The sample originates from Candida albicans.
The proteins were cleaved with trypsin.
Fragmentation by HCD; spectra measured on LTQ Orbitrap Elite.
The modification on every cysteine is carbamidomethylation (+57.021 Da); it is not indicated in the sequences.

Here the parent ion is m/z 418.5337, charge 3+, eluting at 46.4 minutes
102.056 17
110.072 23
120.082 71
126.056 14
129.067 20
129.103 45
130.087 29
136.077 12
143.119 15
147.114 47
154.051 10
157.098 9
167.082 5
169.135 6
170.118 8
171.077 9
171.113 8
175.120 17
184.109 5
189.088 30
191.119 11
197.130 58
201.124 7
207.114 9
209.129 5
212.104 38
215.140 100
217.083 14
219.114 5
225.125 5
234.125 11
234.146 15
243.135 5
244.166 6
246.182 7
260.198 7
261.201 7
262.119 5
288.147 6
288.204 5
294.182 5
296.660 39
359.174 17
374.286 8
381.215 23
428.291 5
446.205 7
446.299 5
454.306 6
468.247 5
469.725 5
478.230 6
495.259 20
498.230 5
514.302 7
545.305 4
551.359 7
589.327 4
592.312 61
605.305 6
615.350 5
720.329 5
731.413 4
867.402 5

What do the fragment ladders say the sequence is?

Precursor (3+) at m/z 418.5337: neutral mass 1252.579 Da.

y series from the C-terminal end, starting value H2O + H+ (19.018):
y1 147.114: +128.096 = K
y2 294.182: +147.068 = F
y3 381.215: +87.033 = S
y4 468.247: +87.032 = S
y5 605.305: +137.058 = H
y6 720.329: +115.024 = D
y7 867.402: +147.073 = F
Between the last y ion and the whole peptide (MH+): 386.18 = a gap (residues unknown)

Partial sequence: <386.18>FDHSSFK.

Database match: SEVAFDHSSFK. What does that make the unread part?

Gap 386.18 -> SEVA (386.180)
Calculated mass 1252.572 Da; observed 1252.579 Da.

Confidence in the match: 99%
What each peak is:
* 102.056 = immonium E
* 110.072 = immonium H
* 120.082 = immonium F
* 129.103 = y1-H2O
* 130.087 = y1-NH3
* 147.114 = y1
* 189.088 = a2
* 217.083 = b2
* 294.182 = y2
* 381.215 = y3
* 468.247 = y4
* 469.725 = y8++
* 605.305 = y5
* 720.329 = y6
* 867.402 = y7